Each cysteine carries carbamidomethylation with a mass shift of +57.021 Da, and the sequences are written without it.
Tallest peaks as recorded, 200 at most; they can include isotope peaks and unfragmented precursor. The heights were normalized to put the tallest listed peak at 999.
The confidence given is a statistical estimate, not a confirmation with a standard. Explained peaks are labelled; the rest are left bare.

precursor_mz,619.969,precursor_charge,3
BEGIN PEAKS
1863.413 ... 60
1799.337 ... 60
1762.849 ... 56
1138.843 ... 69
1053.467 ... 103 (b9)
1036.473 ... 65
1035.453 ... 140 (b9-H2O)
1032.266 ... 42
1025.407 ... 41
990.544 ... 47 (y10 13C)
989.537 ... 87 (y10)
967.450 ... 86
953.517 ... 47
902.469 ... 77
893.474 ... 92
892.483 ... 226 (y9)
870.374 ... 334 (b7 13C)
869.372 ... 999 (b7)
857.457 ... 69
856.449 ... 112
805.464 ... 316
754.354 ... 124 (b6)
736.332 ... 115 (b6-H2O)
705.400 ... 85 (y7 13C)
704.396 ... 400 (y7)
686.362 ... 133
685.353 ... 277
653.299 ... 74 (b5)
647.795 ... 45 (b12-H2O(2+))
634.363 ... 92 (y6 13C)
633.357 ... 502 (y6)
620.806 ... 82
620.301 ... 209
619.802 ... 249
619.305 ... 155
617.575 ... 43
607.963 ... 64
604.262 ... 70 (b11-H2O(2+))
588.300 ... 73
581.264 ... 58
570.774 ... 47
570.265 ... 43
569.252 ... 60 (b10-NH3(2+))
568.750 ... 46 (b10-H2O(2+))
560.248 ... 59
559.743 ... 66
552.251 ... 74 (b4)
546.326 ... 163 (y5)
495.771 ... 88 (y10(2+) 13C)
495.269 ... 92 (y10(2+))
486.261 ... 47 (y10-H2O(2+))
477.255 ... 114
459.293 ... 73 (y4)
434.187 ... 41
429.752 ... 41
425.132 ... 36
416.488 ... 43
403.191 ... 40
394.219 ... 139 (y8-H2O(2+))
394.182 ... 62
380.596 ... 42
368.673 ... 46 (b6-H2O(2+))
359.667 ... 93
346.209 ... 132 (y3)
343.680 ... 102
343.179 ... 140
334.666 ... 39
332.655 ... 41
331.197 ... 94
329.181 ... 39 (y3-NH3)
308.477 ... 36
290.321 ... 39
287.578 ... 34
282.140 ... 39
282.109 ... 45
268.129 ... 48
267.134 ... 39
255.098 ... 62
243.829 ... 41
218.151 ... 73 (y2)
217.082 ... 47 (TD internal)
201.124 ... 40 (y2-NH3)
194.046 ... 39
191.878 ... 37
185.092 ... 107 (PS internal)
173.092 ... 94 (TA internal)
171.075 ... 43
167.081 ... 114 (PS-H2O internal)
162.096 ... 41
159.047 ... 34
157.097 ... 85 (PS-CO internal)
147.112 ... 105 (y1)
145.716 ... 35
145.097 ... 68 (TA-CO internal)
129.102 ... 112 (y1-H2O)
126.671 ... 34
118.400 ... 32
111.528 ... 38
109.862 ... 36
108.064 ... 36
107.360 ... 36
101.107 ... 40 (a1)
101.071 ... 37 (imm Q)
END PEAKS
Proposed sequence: KFM(ox)ETTDPSTASSLQAK
Estimated probability: 0.99
PTMs: oxidation on M3 | Molecular formula: C78H128N20O30S | Bond coverage: 13 of 16 | Species: Homo sapiens | Precursor neutral mass: 1856.885 Da

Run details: The sample material stems from Homo sapiens. Digestion enzyme: trypsin. Peptide fragmentation: HCD.